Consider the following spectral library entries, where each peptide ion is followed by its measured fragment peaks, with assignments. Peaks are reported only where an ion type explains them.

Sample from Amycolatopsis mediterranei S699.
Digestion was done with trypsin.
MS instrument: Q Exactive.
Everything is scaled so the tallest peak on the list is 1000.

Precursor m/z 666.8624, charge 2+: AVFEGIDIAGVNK
moz 102.06, rel_int 35, assignment immonium E
moz 120.08, rel_int 1000, assignment immonium F
moz 129.10, rel_int 163, assignment y1-H2O
moz 130.09, rel_int 28, assignment y1-NH3
moz 143.12, rel_int 857, assignment a2
moz 147.11, rel_int 42, assignment y1
moz 171.11, rel_int 470, assignment b2
moz 185.13, rel_int 21, assignment internal IA
moz 219.15, rel_int 36, assignment internal VF-CO
moz 228.13, rel_int 21, assignment internal AGV
moz 244.13, rel_int 35, assignment y2-NH3
moz 247.14, rel_int 26, assignment internal VF
moz 249.12, rel_int 316, assignment internal FE-CO
moz 261.16, rel_int 266, assignment y2
moz 277.12, rel_int 334, assignment internal FE
moz 286.14, rel_int 25, assignment internal GID
moz 300.16, rel_int 21, assignment internal EGI
moz 318.18, rel_int 127, assignment b3
moz 334.14, rel_int 150, assignment internal FEG
moz 357.17, rel_int 26, assignment internal DIAG
moz 360.22, rel_int 33, assignment y3
moz 417.24, rel_int 209, assignment y4
moz 488.28, rel_int 175, assignment y5
moz 601.37, rel_int 141, assignment y6
moz 716.39, rel_int 138, assignment y7
moz 886.50, rel_int 186, assignment y9
Assignment confidence: 99%

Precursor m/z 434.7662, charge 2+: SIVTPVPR
moz 70.07, rel_int 156, assignment immonium P
moz 72.08, rel_int 347, assignment immonium V
moz 74.06, rel_int 42, assignment immonium T
moz 86.10, rel_int 564, assignment immonium L/I
moz 112.09, rel_int 28, assignment immonium R-NH3
moz 158.09, rel_int 25, assignment y1-NH3
moz 169.13, rel_int 31, assignment internal PV-CO
moz 173.13, rel_int 1000, assignment a2
moz 175.12, rel_int 181, assignment y1
moz 183.11, rel_int 15, assignment b2-H2O
moz 185.16, rel_int 109, assignment internal IV-CO
moz 197.13, rel_int 40, assignment internal PV
moz 201.12, rel_int 621, assignment b2
moz 213.16, rel_int 33, assignment internal IV
moz 234.65, rel_int 187, assignment y4++
moz 255.15, rel_int 91, assignment y2-NH3
moz 272.17, rel_int 97, assignment y2
moz 285.18, rel_int 27, assignment y5++
moz 300.19, rel_int 65, assignment b3
moz 325.70, rel_int 27, assignment y6-H2O++
moz 371.24, rel_int 24, assignment y3
moz 401.24, rel_int 14, assignment b4
moz 468.29, rel_int 516, assignment y4
moz 569.34, rel_int 335, assignment y5
moz 650.40, rel_int 53, assignment y6-H2O
moz 668.41, rel_int 493, assignment y6
Assignment confidence: 99%

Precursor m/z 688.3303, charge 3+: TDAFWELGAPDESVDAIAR
moz 159.09, rel_int 116, assignment immonium W
moz 175.12, rel_int 175, assignment y1
moz 185.09, rel_int 135, assignment internal PD-CO
moz 213.09, rel_int 512, assignment internal PD
moz 217.08, rel_int 196, assignment b2
moz 288.12, rel_int 400, assignment b3
moz 342.13, rel_int 396, assignment internal PDE
moz 430.28, rel_int 562, assignment y4
moz 536.76, rel_int 1000, assignment y10++
moz 545.30, rel_int 911, assignment y5
moz 644.37, rel_int 323, assignment y6
moz 731.40, rel_int 856, assignment y7
moz 750.32, rel_int 154, assignment b6
moz 860.45, rel_int 469, assignment y8
moz 975.47, rel_int 504, assignment y9
moz 991.45, rel_int 118, assignment b9
moz 1072.52, rel_int 889, assignment y10
moz 1200.58, rel_int 135, assignment y12
Assignment confidence: 99%